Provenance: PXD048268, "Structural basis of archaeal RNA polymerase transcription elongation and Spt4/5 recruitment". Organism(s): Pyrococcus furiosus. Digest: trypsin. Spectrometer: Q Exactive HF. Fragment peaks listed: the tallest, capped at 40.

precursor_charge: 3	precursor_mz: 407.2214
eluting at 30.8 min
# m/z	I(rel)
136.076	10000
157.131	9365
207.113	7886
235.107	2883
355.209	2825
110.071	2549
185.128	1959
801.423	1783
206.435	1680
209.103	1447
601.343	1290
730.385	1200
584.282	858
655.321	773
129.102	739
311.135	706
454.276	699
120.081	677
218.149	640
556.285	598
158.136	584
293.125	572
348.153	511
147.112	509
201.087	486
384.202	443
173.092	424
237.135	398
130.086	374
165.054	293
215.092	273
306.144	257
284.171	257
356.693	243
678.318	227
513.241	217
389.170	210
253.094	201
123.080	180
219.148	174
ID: AIAYAEFVHAK [confident, 99%]
Elemental formula: C58H86N14O15 | Precursor mass error: +2.2 ppm | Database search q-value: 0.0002 | Source protein: Rubrerythrin (PF1283, E7FHI1)
Peak labels:
  147.112 y1
  218.149 y2
  355.209 y3
  454.276 y4
  601.343 y5
  730.385 y6
  801.423 y7
  185.128 b2
  129.102 y1-H2O
  130.086 y1-NH3
  356.693 y6-H2O(2+)
  157.131 a2
  173.092 int(AE-CO)
  201.087 int(AE)
  207.113 int(AY-CO)
  209.103 int(HA)
  235.107 int(AY)
  237.135 int(VH)
  306.144 int(AYA)
  348.153 int(AEF)
  384.202 int(FVH)
  513.241 int(EFVH)
  110.071 H immonium
  120.081 F immonium
  136.076 Y immonium
  158.136 a2 13C